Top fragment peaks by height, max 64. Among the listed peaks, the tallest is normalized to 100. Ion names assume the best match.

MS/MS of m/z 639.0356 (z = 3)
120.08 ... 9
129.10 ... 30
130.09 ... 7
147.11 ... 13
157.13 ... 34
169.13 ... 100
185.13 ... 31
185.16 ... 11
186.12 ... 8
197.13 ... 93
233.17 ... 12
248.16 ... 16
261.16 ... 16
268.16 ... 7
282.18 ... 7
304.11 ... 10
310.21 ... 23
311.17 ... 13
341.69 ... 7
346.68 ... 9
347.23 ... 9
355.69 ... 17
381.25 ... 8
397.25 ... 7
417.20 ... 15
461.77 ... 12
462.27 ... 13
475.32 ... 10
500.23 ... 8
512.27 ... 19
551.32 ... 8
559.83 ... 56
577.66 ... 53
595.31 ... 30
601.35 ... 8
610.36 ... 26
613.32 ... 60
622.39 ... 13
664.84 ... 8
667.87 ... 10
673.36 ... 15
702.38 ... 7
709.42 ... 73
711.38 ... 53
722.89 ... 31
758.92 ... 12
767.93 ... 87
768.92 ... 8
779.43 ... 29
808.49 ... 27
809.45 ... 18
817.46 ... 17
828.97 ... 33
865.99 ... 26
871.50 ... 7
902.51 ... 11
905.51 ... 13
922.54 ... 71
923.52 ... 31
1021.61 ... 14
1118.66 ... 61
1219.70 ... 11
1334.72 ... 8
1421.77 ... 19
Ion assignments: 147.11 y1; 248.16 y2; 347.23 y3; 475.32 y4; 622.39 y5; 709.42 y6; 808.49 y7; 922.54 y8; 461.77 y8++; 1021.61 y9; 1118.66 y10; 559.83 y10++; 1219.70 y11; 610.36 y11++; 1334.72 y12; 667.87 y12++; 1421.77 y13; 711.38 y13++; 767.93 y14++; 817.46 y15++; 865.99 y16++; 577.66 y16+++; 185.13 b2; 282.18 b3; 381.25 b4; 129.10 y1-H2O; 130.09 y1-NH3; 905.51 y8-NH3; 551.32 y10-NH3++; 601.35 y11-H2O++; 702.38 y13-H2O++; 758.92 y14-H2O++; 779.43 b8-H2O; 157.13 a2; 169.13 int. PV-CO; 197.13 int. PV; 268.16 int. APV; 304.11 int. SDT; 310.21 int. PVI; 311.17 int. PVN; 397.25 int. PVIS; 417.20 int. ISDT; 462.27 int. VSFK; 512.27 int. PVISD; 613.32 int. PVISDT; 120.08 immonium F
Interpretation: IAPVISDTPVNVSFKVTK (99%)
PTMs: none; Molecular formula: C88H147N21O26; Monoisotopic mass: 1914.0826 Da; Mass error: +1.2 ppm; Bonds covered: 16 of 17; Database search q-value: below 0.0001; Precursor neutral mass: 1914.085 Da; Order taken from the database: I1-A2

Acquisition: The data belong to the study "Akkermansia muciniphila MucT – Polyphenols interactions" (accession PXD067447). The sample material stems from Akkermansia muciniphila ATCC BAA-835. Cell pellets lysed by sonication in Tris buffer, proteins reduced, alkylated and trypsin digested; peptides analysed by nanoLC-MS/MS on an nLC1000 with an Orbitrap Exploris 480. The sample: strain: MucT (ATCC BAA-835); material: cells; medium: basal medium; treatment: vehicle control; time: 21 h. Proteins were cut into peptides with trypsin. MS instrument: Orbitrap Exploris 480 | fragmentation: HCD.